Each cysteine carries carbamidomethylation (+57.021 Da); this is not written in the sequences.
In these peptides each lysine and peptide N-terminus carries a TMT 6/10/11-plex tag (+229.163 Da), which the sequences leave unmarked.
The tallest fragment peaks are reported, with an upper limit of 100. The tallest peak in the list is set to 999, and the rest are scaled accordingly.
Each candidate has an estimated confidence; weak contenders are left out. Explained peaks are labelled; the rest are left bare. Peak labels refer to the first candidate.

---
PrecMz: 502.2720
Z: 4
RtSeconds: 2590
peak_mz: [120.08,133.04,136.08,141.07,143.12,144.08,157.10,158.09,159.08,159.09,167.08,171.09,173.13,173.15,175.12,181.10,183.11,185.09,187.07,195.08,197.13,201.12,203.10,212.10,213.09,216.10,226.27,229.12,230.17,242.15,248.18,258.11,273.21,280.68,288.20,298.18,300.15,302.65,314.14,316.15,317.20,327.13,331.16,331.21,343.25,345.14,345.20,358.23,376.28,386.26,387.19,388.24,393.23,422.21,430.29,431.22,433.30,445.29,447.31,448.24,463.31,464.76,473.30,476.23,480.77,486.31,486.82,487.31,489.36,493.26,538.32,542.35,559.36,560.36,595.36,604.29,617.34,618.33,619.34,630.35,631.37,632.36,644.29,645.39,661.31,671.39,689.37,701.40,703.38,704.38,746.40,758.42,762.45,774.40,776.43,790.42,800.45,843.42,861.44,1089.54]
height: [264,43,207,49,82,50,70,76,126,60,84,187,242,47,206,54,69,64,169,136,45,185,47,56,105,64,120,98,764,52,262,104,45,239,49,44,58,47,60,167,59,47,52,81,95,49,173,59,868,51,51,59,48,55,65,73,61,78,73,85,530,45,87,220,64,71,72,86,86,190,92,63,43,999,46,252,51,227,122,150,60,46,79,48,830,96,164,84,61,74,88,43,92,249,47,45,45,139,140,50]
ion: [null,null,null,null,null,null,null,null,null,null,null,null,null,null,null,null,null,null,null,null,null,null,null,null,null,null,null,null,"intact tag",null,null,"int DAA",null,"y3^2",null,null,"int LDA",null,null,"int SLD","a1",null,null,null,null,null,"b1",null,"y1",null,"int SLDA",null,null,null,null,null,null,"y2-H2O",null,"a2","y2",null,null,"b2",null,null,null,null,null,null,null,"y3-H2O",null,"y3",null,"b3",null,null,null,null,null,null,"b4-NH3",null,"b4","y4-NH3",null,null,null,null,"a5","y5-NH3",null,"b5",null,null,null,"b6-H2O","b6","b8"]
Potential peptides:
1) DMQGLSLDAASQPSK 99%
Monoisotopic mass: 2005.0556 Da
Precursor error: +1.6 ppm
Explained intensity: 49%
Bond coverage: 10 of 14
Stretches of unproven order: L7-D8, A9-Q12

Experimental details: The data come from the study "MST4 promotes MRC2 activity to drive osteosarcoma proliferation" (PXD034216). In terms of species, the sample is from Homo sapiens. Experimental condition: strain: SaOS-2; material: osteosarcoma cells; tmt mix: MST4 overexpression and empty vector control, three replicates each. The digestion used trypsin. The instrument was Orbitrap Fusion, and the fragmentation method was HCD.